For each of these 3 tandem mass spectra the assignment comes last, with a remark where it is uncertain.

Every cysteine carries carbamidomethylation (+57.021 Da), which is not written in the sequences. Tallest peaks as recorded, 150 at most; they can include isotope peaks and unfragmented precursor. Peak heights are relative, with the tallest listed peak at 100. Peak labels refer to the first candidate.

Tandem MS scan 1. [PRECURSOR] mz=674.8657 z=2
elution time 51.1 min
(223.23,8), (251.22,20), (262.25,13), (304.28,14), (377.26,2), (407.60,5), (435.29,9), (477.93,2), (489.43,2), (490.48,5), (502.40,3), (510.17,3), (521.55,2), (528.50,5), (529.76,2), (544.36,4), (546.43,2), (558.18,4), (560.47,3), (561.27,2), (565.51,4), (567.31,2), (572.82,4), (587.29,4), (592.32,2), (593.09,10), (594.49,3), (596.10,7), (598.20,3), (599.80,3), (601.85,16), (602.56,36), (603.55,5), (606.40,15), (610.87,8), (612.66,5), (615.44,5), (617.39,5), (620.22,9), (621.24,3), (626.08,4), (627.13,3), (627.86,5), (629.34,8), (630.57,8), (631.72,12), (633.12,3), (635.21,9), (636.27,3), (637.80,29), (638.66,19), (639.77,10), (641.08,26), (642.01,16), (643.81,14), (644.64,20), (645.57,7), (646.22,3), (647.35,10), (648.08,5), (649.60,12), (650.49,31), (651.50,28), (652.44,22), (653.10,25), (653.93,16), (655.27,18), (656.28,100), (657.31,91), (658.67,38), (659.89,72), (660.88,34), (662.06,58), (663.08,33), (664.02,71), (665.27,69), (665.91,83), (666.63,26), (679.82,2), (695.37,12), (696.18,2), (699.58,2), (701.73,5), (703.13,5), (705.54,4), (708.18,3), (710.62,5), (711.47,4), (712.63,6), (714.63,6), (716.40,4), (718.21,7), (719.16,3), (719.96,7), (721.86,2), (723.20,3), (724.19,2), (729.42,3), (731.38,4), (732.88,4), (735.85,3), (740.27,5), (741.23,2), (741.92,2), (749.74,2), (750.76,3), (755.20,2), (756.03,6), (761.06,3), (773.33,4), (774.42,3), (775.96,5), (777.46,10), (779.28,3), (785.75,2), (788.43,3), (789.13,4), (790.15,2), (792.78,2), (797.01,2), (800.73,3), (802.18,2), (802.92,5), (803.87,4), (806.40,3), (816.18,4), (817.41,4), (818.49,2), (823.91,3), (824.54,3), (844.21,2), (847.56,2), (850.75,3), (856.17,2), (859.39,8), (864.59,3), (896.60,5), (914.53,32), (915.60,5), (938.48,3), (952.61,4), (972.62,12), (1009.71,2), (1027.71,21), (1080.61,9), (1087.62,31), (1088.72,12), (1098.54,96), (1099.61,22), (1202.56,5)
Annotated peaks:
m/z 262.25: y2 +DK
m/z 377.26: y3 +D
m/z 777.46: y7
m/z 914.53: y8 +H
m/z 1027.71: y9 +I
m/z 1098.54: y10 +A
m/z 606.40: y11++ +I
m/z 251.22: b2 +HI
m/z 435.29: b4 +AI
m/z 972.62: b9
m/z 1087.62: b10 +D
m/z 601.85: b11++ +D
m/z 1080.61: y10-H2O
m/z 304.28: b3-H2O
m/z 223.23: a2
m/z 665.91: precursor-H2O++
m/z 915.60: y8 13C
m/z 1088.72: b10 13C
m/z 1099.61: y10 13C
Call: HIAIHTSVLDDK
P(correct): 99%

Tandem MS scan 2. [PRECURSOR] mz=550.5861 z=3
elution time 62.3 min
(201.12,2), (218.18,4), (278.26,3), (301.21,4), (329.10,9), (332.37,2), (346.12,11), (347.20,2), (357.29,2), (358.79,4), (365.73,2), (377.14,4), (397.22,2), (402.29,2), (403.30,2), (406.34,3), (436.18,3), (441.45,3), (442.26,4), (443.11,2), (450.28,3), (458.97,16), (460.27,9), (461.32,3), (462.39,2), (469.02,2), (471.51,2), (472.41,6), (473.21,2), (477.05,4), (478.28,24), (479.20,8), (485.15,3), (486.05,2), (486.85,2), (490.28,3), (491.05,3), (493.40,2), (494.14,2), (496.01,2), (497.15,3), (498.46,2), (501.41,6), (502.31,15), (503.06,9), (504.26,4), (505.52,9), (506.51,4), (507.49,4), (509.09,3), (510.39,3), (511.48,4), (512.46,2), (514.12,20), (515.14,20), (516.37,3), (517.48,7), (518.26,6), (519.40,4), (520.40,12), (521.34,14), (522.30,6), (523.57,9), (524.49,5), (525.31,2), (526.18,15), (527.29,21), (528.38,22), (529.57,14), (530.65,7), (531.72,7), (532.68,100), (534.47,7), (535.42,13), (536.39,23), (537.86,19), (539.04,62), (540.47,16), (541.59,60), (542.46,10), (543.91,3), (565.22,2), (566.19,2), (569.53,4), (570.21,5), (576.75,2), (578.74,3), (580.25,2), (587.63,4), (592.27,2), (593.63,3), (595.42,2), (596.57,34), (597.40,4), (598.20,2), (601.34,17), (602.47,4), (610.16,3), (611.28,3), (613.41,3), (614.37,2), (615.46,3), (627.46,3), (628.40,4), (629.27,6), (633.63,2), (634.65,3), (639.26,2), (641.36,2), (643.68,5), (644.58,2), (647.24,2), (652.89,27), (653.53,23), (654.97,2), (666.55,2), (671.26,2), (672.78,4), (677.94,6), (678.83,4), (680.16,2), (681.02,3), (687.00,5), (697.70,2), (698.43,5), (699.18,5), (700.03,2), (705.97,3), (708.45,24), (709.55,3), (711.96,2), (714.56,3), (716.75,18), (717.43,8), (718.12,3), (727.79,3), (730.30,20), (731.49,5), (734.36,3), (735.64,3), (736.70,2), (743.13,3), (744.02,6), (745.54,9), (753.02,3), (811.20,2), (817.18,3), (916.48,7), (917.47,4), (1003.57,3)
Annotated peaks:
m/z 377.14: y3 +VMK
m/z 514.12: y4 +H
m/z 601.34: y5 +S
m/z 730.30: y6 +E
m/z 502.31: y8++ +SW
m/z 596.57: y10++ +ST
m/z 652.89: y11++ +L
m/z 716.75: y12++ +Q
m/z 478.28: y12+++
m/z 745.54: y13++ +G
m/z 346.12: b3 +CGQ
m/z 647.24: b6 +LST
m/z 329.10: b3-NH3 or y8-H2O+++
m/z 458.97: b4 or y7++
m/z 602.47: y5 13C
m/z 731.49: y6 13C
Call: CGQLSTSWESHVMK
P(correct): 99%

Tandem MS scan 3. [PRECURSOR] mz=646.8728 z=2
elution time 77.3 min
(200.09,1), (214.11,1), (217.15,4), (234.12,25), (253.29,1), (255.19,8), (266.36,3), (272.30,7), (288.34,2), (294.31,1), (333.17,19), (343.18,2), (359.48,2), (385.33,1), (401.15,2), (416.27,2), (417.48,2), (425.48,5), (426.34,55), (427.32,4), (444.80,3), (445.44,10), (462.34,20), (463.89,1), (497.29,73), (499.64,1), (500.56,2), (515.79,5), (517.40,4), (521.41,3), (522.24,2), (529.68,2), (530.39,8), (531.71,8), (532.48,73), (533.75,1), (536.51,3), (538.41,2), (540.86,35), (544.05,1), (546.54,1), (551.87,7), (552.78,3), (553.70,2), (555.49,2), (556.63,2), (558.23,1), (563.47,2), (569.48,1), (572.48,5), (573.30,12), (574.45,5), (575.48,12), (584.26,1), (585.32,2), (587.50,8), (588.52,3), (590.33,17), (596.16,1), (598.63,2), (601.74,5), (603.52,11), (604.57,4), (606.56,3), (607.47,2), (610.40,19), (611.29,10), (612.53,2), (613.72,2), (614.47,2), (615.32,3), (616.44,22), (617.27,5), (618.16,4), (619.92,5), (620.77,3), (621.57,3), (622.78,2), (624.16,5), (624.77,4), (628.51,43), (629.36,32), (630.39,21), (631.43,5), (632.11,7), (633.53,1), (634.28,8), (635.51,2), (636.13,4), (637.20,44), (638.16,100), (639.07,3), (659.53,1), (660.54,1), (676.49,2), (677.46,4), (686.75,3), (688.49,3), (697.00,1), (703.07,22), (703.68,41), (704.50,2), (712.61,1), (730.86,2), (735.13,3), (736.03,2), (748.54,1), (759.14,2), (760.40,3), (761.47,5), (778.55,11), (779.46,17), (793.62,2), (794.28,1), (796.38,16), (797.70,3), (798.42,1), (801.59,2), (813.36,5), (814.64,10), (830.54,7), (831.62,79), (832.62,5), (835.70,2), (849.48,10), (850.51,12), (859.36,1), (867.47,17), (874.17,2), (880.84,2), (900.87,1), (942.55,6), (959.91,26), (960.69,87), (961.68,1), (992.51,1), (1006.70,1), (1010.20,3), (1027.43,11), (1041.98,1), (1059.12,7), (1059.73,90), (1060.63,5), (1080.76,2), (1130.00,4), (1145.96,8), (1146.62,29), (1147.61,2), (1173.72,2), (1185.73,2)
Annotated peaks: no ion series assigned
Call: unknown

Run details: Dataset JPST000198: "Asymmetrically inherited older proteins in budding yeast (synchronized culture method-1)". Source organism: Saccharomyces cerevisiae. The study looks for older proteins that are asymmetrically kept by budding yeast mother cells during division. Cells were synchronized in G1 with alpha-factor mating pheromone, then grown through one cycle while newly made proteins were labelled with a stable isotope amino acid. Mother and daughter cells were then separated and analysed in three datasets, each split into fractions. Protein digestion was performed with trypsin. What were the spectra measured on? LTQ Orbitrap. Expect fragment mass errors of up to 0.5 m/z.